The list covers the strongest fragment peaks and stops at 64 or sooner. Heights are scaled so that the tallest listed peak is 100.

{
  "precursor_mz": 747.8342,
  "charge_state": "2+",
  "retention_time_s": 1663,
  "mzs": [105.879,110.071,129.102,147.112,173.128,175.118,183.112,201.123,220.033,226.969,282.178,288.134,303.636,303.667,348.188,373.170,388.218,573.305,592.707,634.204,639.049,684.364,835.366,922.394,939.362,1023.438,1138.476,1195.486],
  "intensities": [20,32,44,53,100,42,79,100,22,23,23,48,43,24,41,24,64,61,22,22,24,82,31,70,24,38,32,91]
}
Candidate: VTVGDTSC(+57.02)TGQ(+0.98)GPSK 85%
Molecular formula: C59H99N17O26S | Theoretical neutral mass: 1493.6668 Da | Precursor error: -8.7 ppm | Bond coverage: 8 of 14 | Protein's organism: Homo sapiens | Precursor neutral mass: 1493.654 Da
Matched peaks: {"129.102": "y1-H2O", "147.112": "y1", "173.128": "a2", "183.112": "b2-H2O", "201.123": "b2", "282.178": "b3-H2O", "373.170": "internal-TVGD", "388.218": "y4", "835.366": "y8", "922.394": "y9", "1023.438": "y10", "1138.476": "y11", "1195.486": "y12"}

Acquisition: Species listed for the study: Caenorhabditis elegans and Homo sapiens. The protein sample was treated with trypsin for digestion. The measurements used Q Exactive HF as the mass spectrometer and HCD for fragmentation.